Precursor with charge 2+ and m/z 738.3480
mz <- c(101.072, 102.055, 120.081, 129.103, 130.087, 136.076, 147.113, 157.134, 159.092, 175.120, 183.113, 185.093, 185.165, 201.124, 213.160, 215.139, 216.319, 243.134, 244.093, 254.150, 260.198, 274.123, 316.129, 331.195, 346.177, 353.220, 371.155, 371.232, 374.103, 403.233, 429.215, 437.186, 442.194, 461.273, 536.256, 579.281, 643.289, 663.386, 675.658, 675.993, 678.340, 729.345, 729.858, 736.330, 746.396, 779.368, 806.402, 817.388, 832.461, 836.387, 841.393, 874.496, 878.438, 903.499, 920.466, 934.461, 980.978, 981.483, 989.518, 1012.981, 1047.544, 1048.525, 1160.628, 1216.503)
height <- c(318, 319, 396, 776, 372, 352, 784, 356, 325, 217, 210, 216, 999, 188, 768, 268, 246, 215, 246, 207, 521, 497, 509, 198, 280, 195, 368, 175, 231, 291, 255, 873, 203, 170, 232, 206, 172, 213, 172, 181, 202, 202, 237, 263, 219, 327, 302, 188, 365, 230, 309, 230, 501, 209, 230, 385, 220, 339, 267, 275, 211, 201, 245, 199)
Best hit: C[Pyro-carbamidomethyl]TELDKEVEELK (prob. 70%)
Identified fragments:
| m/z | ion |
|---|---|
| 147.113 | y1 |
| 260.198 | y2 |
| 746.396 | y6 |
| 874.496 | y7 |
| 989.518 | y8 |
| 374.103 | b3 |
| 1216.503 | b10 |
| 129.103 | y1-H2O |
| 130.087 | y1-NH3 |
| 371.232 | y3-H2O |
| 729.345 | parent-H2O^2 |
| 102.055 | imm E |

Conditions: The analysed material came from Mus musculus. Sample conditions: genotype: wild type; health: healthy. Protease used: trypsin. Measured on Q Exactive HF-X (HCD).